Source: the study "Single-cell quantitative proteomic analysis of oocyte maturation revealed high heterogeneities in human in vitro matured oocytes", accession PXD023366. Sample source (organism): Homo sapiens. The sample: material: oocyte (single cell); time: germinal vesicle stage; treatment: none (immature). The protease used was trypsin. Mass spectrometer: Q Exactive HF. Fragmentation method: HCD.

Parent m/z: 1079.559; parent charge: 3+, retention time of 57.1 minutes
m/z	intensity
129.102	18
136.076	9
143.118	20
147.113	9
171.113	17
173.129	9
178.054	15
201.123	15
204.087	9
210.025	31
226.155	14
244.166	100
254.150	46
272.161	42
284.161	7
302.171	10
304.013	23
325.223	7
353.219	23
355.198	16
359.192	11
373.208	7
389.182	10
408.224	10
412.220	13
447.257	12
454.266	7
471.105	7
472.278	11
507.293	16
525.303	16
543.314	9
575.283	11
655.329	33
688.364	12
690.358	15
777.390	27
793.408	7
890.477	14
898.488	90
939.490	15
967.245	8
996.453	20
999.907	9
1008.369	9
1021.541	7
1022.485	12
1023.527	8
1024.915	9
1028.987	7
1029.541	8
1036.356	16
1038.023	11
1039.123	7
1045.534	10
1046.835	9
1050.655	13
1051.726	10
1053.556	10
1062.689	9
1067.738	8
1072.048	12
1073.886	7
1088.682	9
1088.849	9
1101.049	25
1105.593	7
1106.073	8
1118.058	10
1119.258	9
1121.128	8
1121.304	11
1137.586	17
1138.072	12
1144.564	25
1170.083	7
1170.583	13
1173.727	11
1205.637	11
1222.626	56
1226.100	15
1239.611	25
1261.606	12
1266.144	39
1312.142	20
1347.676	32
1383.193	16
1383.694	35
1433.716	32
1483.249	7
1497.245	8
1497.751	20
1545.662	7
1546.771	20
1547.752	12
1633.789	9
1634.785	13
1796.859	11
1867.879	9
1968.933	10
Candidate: GITVTAYSPLGSPDRPWAKPEDPSLLEDPK
Certainty: 0.99
Alternative assignments: none
Explained intensity: 55%
Bond coverage: 14 of 29
Measured neutral mass: 3235.655 Da
Peak identities:
* 147.113 = y1 +K
* 244.166 = y2 +P
* 359.192 = y3 +D
* 898.488 = y8
* 1239.611 = y11 +PED
* 939.490 = y16(2+)
* 1045.534 = y18(2+) +PD
* 1222.626 = y22(2+)
* 1266.144 = y23(2+) +S
* 1347.676 = y24(2+) +Y
* 1383.193 = y25(2+) +A
* 1433.716 = y26(2+) +T
* 1483.249 = y27(2+) +V
* 171.113 = b2 +GI
* 272.161 = b3 +T
* 472.278 = b5 +VT
* 543.314 = b6 +A
* 793.408 = b8 +YS
* 1170.083 = b22(2+)
* 1497.245 = b28(2+)
* 129.102 = y1-H2O
* 226.155 = y2-H2O
* 254.150 = b3-H2O
* 353.219 = b4-H2O
* 454.266 = b5-H2O
* 525.303 = b6-H2O
* 688.364 = b7-H2O
* 143.118 = a2
* 1073.886 = parent-NH3(3+)
* 173.129 = int(TV-CO)
* 201.123 = int(TV)
* 284.161 = int(TVT-H2O)
* 302.171 = int(TVT)
* 355.198 = int(KPE)
* 373.208 = int(TVTA)
* 655.329 = int(PSLLED)
* 136.076 = imm Y
* 1170.583 = b22(2+) 13C
* 1383.694 = y25(2+) 13C
* 1497.751 = b28(2+) 13C